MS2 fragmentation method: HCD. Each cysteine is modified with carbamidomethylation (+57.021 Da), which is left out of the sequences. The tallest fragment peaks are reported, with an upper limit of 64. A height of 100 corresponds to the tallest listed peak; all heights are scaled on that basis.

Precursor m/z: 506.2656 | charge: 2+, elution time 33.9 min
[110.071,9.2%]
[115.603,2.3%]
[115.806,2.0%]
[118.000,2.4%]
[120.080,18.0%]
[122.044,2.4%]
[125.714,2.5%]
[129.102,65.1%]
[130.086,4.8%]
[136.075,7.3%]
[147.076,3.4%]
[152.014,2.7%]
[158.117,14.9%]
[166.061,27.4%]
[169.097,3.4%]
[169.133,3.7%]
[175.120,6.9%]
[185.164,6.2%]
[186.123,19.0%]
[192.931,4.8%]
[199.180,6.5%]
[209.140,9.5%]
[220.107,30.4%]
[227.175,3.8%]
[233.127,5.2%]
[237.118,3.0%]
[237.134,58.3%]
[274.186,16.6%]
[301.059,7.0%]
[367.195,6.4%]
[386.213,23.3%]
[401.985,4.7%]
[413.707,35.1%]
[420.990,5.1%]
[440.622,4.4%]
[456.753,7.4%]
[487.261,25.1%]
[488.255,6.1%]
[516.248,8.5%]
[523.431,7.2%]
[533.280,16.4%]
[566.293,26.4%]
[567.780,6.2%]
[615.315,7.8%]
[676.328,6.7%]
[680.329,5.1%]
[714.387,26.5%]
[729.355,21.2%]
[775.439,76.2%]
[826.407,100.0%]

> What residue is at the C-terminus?
Arginine [R].

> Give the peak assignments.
[(175.120, "y1 +R"), (274.186, "y2 +V"), (566.293, "y4 +YE"), (729.355, "y5 +Y"), (826.407, "y6 +P"), (413.707, "y6^2"), (186.123, "b2 +GK"), (169.097, "b2-NH3"), (136.075, "imm. Y")]

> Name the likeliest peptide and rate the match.
GKPYYEVR
Match probability: 99%